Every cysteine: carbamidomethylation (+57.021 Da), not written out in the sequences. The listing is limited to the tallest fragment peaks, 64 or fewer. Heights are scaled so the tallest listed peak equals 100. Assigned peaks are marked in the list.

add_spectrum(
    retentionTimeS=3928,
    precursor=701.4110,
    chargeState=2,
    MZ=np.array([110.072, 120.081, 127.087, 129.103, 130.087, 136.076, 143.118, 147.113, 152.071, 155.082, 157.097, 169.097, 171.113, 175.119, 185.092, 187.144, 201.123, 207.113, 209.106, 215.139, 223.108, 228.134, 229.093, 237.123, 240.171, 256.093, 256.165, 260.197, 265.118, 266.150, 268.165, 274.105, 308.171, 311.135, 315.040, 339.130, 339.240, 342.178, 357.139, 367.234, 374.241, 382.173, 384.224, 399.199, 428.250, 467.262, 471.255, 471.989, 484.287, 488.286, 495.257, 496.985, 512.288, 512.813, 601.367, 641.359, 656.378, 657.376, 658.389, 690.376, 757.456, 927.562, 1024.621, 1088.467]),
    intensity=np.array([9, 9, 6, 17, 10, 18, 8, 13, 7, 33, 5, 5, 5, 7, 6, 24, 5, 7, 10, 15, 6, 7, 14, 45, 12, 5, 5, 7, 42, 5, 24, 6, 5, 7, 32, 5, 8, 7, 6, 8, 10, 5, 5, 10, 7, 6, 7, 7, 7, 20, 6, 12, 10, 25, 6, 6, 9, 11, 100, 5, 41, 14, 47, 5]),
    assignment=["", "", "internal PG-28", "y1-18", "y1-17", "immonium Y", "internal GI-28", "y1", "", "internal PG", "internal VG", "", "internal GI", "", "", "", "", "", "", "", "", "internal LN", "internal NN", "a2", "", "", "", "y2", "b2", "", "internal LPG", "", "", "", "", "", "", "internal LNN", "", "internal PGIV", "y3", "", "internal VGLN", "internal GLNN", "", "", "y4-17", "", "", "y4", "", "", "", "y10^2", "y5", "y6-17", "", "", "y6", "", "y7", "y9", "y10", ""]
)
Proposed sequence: TYLPGIVGLNNIK
Chance of being right: 99%
Other candidates: -
Theoretical neutral mass: 1400.8028 Da
Share of listed intensity explained: 66%
Bonds covered: 10 of 12
Neutral mass: 1400.807 Da
Order not fixed by the main ion series: T1-Y2, G5-I6

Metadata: The sample was sourced from Homo sapiens. MS2 fragmentation method: HCD.